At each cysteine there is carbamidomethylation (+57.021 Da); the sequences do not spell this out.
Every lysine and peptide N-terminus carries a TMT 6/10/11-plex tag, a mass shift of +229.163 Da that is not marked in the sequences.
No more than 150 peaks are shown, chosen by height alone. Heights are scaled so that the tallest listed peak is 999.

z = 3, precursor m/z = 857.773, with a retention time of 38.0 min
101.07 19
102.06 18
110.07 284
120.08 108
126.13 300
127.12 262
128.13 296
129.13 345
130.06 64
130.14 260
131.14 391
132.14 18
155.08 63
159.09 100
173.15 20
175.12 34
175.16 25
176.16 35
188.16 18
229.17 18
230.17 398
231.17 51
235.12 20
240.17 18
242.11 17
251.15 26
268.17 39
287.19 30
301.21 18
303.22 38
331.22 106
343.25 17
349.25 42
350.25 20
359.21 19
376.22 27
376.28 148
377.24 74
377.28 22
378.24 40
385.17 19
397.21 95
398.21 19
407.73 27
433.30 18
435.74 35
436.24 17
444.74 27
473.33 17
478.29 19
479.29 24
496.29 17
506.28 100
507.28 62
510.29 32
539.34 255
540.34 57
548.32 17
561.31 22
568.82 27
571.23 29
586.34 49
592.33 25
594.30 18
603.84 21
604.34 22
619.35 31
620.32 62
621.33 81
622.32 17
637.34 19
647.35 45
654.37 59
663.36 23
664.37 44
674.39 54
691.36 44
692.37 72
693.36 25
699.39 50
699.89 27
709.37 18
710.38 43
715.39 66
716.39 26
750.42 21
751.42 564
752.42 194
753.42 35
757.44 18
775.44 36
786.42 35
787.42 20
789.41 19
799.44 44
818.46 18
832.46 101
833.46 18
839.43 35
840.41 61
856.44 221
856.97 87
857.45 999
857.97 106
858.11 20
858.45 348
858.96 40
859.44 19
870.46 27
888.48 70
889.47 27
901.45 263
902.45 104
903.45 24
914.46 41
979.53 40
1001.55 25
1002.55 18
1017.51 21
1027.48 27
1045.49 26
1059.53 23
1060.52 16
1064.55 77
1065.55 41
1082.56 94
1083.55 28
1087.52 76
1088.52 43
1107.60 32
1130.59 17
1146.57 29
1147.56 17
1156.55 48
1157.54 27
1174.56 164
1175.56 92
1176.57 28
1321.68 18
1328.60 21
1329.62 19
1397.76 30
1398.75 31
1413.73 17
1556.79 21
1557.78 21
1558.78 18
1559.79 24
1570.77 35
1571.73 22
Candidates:
1) TPSAEADWSPGLELHPDYK (0.99)
Modifications: only the fixed ones
Elemental formula: C111[13C]8H177N25[15N]2O36
Calculated mass: 2570.3059 Da
Share of listed intensity explained: 57%
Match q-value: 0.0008
Taxon: Homo sapiens
Peptide ends: one end was not made by the enzyme
Peak labels:
m/z 102.06: E immonium
m/z 110.07: H immonium
m/z 126.13: reporter ion
m/z 127.12: reporter ion
m/z 128.13: reporter ion
m/z 129.13: reporter ion
m/z 130.14: reporter ion
m/z 131.14: reporter ion
m/z 132.14: reporter ion isotope
m/z 155.08: internal-PG
m/z 159.09: W immonium
m/z 230.17: tag ion
m/z 231.17: tag ion isotope
m/z 235.12: internal-HP
m/z 242.11: internal-SPG
m/z 251.15: internal-LH
m/z 268.17: internal-PGL
m/z 303.22: a1
m/z 331.22: b1
m/z 376.22: y4^2
m/z 376.28: y1
m/z 377.28: y1 isotope
m/z 385.17: internal-PSAE
m/z 397.21: internal-PGLE
m/z 398.21: internal-PGLE isotope
m/z 435.74: y5-H2O^2
m/z 436.24: y5-H2O^2 isotope
m/z 444.74: y5^2
m/z 510.29: internal-PGLEL
m/z 539.34: y2
m/z 540.34: y2 isotope
m/z 571.23: internal-PSAEAD
m/z 586.34: b4
m/z 637.34: y3-NH3
m/z 647.35: internal-PGLELH
m/z 654.37: y3
m/z 699.39: y10^2
m/z 699.89: y10^2 isotope
m/z 715.39: b5
m/z 716.39: b5 isotope
m/z 751.42: y4
m/z 752.42: y4 isotope
m/z 753.42: y4 2nd isotope
m/z 786.42: b6
m/z 870.46: y5-H2O
m/z 888.48: y5
m/z 901.45: b7
m/z 902.45: b7 isotope
m/z 903.45: b7 2nd isotope
m/z 1001.55: y6
m/z 1002.55: y6 isotope
m/z 1059.53: a8
m/z 1087.52: b8
m/z 1088.52: b8 isotope
m/z 1130.59: y7
m/z 1146.57: a9
m/z 1156.55: b9-H2O
m/z 1174.56: b9
m/z 1175.56: b9 isotope
m/z 1176.57: b9 2nd isotope
m/z 1397.76: y10
m/z 1570.77: b13

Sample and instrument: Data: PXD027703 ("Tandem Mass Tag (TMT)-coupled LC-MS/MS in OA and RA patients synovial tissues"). The sample analysed here came from Homo sapiens. Conditions of this sample: run type: fraction series; material: synovial tissue; mixed groups: rheumatoid arthritis pools and osteoarthritis pools; extract: high pH reversed-phase peptide fraction. The proteins underwent trypsin digestion. Acquisition details: instrument Q Exactive, fragmentation HCD.